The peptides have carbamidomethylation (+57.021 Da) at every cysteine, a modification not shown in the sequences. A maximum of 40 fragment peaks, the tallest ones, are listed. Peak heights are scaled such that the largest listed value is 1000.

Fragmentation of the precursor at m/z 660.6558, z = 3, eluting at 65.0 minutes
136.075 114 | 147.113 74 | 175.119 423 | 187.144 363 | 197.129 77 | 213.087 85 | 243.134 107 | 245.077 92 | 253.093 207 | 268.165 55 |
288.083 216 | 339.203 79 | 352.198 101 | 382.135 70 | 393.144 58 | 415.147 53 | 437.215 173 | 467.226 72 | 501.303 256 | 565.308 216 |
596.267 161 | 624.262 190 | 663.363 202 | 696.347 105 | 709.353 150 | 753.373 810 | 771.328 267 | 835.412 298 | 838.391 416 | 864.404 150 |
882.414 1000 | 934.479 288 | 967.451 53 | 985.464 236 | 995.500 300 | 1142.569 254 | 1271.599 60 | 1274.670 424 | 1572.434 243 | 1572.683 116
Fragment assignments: y1 +R at 175.119, y3 +FD at 437.215, y4 +K at 565.308, y5 +M at 696.347, y6 +G at 753.373, y7 +E at 882.414, y8 +I at 995.500, y9 +F at 1142.569, y10 +E at 1271.599, b3 +TLH at 352.198, b4 +D at 467.226, b5 +E at 596.267, b6 +L at 709.353, b7 +E at 838.391, b8 +F at 985.464, y7-H2O at 864.404, b2-H2O at 197.129, b8-H2O at 967.451, a2 at 187.144, internal EL at 243.134, internal DE at 245.077, internal HD at 253.093, internal HDE at 382.135
Peptide matches:
- TLHDELEFIEGMKFDR: very strong, 99%
Modifications: none
Elemental formula: C88H134N22O28S
Calculated mass: 1978.9459 Da
Error: -0.1 ppm
Share of listed intensity explained: 65%
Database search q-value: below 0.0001
Observed mass: 1978.946 Da

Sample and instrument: The sample under study is from Schistosoma mansoni. The sample: material: esophageal fragment; time: adult, 45 days after mouse infection. Peptides were produced with trypsin as the protease.